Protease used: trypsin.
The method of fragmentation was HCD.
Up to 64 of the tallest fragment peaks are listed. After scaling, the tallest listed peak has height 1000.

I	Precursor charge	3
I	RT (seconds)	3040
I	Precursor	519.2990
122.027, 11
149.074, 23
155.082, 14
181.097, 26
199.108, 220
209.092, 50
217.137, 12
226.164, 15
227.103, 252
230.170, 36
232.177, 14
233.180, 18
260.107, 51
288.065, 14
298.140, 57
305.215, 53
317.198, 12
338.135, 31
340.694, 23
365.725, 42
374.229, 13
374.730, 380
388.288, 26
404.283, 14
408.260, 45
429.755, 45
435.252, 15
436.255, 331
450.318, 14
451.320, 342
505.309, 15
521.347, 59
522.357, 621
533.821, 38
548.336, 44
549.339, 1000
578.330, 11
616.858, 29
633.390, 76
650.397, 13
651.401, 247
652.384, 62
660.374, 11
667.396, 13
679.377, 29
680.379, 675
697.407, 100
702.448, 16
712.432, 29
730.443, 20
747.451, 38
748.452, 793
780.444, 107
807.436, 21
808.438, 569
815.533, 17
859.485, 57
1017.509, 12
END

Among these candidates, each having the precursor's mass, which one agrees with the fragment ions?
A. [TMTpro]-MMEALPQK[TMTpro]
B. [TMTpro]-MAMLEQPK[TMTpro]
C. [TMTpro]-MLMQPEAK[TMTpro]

Option C: [TMTpro]-MLMQPEAK[TMTpro]. b and y ions matched to peaks: 3 for A, 3 for B and 10 for C.

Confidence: very strong
Peak assignments: y1 451.320 | y1^2+ 226.164 | y2 522.357 | y3 651.401 | y4 748.452 | y4^2+ 374.730 | b1 436.255 | b2 549.339 | b3 680.379 | b4 808.438 | y3-18 633.390 | y3-18^2+ 317.198 | y4-18 730.443 | y4-18^2+ 365.725 | y5-17 859.485 | y5-18^2+ 429.755 | b6-17 1017.509 | a1 408.260 | a2 521.347 | a3 652.384 | a4 780.444 | int. PE-28 199.108 | int. PE-18 209.092 | int. PE 227.103 | int. MQ 260.107 | int. PEA 298.140 | cleaved tag 305.215